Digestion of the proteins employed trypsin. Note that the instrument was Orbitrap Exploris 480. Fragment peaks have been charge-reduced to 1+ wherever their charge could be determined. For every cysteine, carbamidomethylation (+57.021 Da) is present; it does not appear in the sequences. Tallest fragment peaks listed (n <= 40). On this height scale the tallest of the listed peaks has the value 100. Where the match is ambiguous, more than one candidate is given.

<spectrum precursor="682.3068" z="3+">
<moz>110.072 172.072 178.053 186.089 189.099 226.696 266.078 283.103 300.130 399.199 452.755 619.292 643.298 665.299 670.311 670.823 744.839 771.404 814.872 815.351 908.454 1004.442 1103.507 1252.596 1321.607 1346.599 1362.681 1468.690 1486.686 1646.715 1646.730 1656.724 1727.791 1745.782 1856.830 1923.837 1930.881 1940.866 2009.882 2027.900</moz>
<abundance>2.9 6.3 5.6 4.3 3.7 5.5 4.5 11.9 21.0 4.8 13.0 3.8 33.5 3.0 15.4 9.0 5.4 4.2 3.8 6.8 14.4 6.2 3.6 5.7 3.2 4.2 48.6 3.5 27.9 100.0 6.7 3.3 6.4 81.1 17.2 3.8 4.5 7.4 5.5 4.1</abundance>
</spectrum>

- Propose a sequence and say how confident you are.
  NGQVCFSTQDHKPCNPR 99%

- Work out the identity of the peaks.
  immonium H = 110.072, b2 = 172.072, int. GQ = 186.089, b3-NH3 = 283.103, b3 = 300.130, b4 = 399.199, y5 = 643.298, y11^2 = 670.311, y13-NH3^2 = 815.351, y7 = 908.454, y10 = 1252.596, y11-H2O = 1321.607, y12-H2O = 1468.690, y12 = 1486.686, y13 = 1646.715, y14-H2O = 1727.791, y14 = 1745.782, y15-NH3 = 1856.830, y16 = 1930.881

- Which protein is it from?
  Protein phosphatase 1B (PPM1B, O75688), residues 159 to 175.

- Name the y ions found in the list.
  y5, y7, y10, y11, y12, y13, y14 and y16.

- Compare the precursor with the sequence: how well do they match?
  Calculation gives m/z 682.3074, hence an error of -0.9 ppm.

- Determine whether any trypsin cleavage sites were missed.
  No missed cleavages.